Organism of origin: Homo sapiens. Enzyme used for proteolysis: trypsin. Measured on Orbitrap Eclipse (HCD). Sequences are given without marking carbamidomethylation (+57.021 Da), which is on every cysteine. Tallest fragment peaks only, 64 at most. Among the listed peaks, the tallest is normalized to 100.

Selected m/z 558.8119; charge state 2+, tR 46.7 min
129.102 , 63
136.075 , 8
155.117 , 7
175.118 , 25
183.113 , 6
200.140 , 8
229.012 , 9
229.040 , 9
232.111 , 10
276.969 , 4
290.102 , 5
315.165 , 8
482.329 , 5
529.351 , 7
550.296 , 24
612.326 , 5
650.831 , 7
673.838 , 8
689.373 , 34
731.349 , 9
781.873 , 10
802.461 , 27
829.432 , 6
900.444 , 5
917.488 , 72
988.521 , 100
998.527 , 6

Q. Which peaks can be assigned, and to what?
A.
mz,ion
175.12,y1
183.11,b2-NH3
200.14,b2
315.17,b3
529.35,y4
550.30,p-NH3++
689.37,y5
802.46,y6
829.43,b7
900.44,y7-NH3
917.49,y7
988.52,y8

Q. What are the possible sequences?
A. KADLCQLIR
Posterior probability: 0.99

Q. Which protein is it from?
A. Protein mono-ADP-ribosyltransferase PARP4 (PARP4, Q9UKK3), residues 346 to 354.

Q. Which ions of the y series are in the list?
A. y1, y4, y5, y6, y7 and y8.

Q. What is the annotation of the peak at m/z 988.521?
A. The peak at m/z 988.521 is y8: the last 8 residues (ADLCQLIR), charge 1+.

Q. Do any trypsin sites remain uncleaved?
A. Missed sites: 1, after K1.